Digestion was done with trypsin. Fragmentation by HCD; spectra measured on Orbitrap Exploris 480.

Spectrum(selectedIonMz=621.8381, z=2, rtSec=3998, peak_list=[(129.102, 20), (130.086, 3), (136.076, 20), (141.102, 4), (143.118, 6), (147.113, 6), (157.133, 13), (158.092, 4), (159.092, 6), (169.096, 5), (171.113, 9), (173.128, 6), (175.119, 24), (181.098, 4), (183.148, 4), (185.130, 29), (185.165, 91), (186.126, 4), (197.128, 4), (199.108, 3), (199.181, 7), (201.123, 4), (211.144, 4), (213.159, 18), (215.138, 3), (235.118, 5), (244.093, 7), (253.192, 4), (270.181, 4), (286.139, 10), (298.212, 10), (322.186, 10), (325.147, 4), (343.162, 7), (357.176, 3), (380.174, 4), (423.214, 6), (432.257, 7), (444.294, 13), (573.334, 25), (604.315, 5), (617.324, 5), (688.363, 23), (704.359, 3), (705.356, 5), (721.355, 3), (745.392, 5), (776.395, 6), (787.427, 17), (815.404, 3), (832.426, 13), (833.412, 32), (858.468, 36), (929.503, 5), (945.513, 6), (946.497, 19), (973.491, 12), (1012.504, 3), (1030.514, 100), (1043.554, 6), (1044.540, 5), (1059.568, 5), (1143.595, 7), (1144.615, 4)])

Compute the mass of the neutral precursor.
First m/z − 1.00728, then × 2: 1241.662 Da.

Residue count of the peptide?
Its length is 12 residues.

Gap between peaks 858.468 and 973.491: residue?
Here the gap is 115.023, a match for aspartate (D) with its residue mass of 115.027.

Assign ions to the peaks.
143.118 is internal IG-CO; 158.092 is y1-NH3; 171.113 is internal IG; 175.119 is y1; 185.165 is a2; 213.159 is b2; 244.093 is internal GDA; 270.181 is b3; 286.139 is internal IGD; 343.162 is internal GDAV; 357.176 is internal IGDA; 444.294 is y4; 573.334 is y5; 688.363 is y6; 787.427 is y7; 858.468 is y8; 973.491 is y9; 1012.504 is y10-H2O; 1030.514 is y10; 1143.595 is y11

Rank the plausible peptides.
VIGDAVDEGVLR
Match probability: 0.99

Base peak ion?
m/z 1030.514 represents y10, namely the last 10 residues (GDAVDEGVLR), charge 1+.

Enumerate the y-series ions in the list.
y1, y4, y5, y6, y7, y8, y9, y10 and y11.

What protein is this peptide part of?
Transcriptional regulator, TetR/AcrR family (Rmet_4372, Q1LF39), residues 155 to 166.